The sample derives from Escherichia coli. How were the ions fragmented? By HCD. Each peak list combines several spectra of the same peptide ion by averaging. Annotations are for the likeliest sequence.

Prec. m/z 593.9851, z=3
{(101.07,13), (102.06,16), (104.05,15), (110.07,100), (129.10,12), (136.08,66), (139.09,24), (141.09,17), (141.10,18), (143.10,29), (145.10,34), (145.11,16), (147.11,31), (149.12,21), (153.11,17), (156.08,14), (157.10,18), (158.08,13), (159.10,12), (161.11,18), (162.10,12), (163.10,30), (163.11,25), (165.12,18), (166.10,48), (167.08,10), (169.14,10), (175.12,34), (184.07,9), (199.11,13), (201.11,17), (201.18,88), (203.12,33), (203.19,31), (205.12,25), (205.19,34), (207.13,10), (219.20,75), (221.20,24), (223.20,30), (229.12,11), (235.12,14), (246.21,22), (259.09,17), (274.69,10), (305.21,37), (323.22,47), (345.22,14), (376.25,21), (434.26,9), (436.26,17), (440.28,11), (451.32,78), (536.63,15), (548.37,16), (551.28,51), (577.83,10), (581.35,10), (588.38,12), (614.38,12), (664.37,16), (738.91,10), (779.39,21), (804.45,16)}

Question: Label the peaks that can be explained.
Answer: {"451.32": "y1 +K(itraq8)", "614.38": "y2 +Y", "436.26": "b1 +(itraq8)-M", "551.28": "b2 +D", "664.37": "b3 +I", "779.39": "b4 +D", "104.05": "Imm-M", "136.08": "Imm-Y", "305.21": "intact tag"}

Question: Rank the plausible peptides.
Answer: (itraq8)-MDIDTTANYK(itraq8) (99%)

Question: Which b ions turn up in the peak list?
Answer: b1, b2, b3 and b4.

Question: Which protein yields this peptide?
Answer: Outer membrane protein W (ompW, P0A915), residues 178 to 187.

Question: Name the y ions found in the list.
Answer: y1 and y2.

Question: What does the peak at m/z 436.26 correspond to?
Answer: The peak at m/z 436.26 is b1: the first residue (M), charge 1+.